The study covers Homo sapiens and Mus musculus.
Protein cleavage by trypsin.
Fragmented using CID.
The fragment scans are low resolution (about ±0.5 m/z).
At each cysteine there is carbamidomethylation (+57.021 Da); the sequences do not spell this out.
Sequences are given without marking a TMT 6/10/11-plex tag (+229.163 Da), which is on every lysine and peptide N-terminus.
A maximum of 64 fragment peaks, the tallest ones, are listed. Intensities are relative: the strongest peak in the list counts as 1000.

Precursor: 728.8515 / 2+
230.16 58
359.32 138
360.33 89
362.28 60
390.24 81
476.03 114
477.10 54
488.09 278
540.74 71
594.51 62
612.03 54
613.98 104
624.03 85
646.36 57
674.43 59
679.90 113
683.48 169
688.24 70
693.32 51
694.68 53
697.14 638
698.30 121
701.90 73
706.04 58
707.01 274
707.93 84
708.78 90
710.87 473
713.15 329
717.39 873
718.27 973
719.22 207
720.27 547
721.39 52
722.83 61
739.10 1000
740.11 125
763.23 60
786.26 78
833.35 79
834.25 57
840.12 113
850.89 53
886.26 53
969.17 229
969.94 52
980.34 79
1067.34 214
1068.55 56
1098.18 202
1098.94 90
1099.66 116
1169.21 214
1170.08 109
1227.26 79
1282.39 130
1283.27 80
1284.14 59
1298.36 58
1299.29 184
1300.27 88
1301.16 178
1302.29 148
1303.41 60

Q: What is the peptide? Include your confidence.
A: CSFDTEEALR, high

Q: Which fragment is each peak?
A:
488.09,y4
718.27,y6
833.35,y7
980.34,y8
1067.34,y9
390.24,b1
624.03,b3
739.10,b4
840.12,b5
969.17,b6
1098.18,b7
1169.21,b8
1282.39,b9
359.32,y3 or y6 2+
719.22,y6 13C
740.11,b4 13C
1170.08,b8 13C
1283.27,b9 13C

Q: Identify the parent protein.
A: Mesoderm induction early response protein 1 (Mier1, Q5UAK0, Mus musculus), residues 262 to 271.

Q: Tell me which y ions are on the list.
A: y4, y6, y7, y8 and y9.